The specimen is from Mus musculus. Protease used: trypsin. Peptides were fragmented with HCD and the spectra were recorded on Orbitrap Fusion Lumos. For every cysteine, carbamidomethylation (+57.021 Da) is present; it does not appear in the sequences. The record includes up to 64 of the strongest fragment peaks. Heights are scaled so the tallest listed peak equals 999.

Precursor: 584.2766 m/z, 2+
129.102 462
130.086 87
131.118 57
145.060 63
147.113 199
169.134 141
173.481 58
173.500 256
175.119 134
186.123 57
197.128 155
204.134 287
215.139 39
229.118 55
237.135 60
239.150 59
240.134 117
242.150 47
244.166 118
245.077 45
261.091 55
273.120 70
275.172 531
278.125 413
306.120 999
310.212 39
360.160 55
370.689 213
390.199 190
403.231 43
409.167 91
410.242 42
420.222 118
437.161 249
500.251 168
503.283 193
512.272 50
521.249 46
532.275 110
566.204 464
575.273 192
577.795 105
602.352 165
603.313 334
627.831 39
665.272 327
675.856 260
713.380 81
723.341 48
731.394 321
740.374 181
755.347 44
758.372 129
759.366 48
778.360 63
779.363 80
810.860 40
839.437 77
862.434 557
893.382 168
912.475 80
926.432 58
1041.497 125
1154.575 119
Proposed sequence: AN(-nh3)HMEVLDAGK, 75%
Peak identities: 129.102 y1-H2O+, 130.086 y1-NH3+, 147.113 y1+, 186.123 y2-H2O+, 204.134 y2+, 229.118 internal-EV, 261.091 internal-ME, 275.172 y3+, 278.125 a3+, 306.120 b3+, 360.160 internal-MEV, 390.199 y4+, 409.167 a4+, 437.161 b4+, 500.251 y9++, 503.283 y5+, 566.204 b5+, 575.273 p-H2O++, 602.352 y6+, 665.272 b6+, 713.380 y7-H2O+, 731.394 y7+, 778.360 b7+, 862.434 y8+, 893.382 b8+